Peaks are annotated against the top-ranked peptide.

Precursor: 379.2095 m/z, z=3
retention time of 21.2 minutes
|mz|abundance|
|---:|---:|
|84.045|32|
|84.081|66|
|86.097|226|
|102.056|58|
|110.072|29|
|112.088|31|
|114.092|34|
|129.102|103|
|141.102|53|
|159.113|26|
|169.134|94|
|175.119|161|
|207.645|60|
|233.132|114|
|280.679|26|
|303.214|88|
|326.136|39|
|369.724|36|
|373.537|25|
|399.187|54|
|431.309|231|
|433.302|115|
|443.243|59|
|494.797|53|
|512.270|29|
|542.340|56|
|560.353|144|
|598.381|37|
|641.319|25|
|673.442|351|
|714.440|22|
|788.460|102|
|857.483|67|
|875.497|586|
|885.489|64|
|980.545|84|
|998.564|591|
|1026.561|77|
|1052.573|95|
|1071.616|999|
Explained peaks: 175.119: y(1) +R, 303.214: y(2) +K, 431.309: y(3) +K, 560.353: y(4) +E, 280.679: y(4)^2+, 673.442: y(5) +I, 788.460: y(6) +D, 875.497: y(7) +S, 494.797: y(8)^2+ +I, 207.645: y(3)-NH3^2+, 542.340: y(4)-H2O, 857.483: y(7)-H2O, 399.187: b(4)-CH4SO, 512.270: b(5)-CH4SO, 641.319: b(6)-CH4SO, 233.132: a(2), 373.537: p-NH3^3+, 84.045: E-H2O immonium, 84.081: K-NH3 immonium, 86.097: L/I immonium, 102.056: E immonium, 112.088: R-NH3 immonium
What it could be:
- M(ox)ISDIEKKR: 99%
Modifications: oxidation on M1; Molecular formula: C47H86N14O16S; Theoretical neutral mass: 1134.6067 Da; Matched intensity: 50%; Cleavages seen: 8 of 8; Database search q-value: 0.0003; Source protein: Centromere protein U (CENPU, Q71F23); Position in protein: 309-317; Protein's organism: Homo sapiens

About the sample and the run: Sample from Homo sapiens. Was there a digestion step? No, the peptides were measured without protease treatment. Instrument: orbitrap.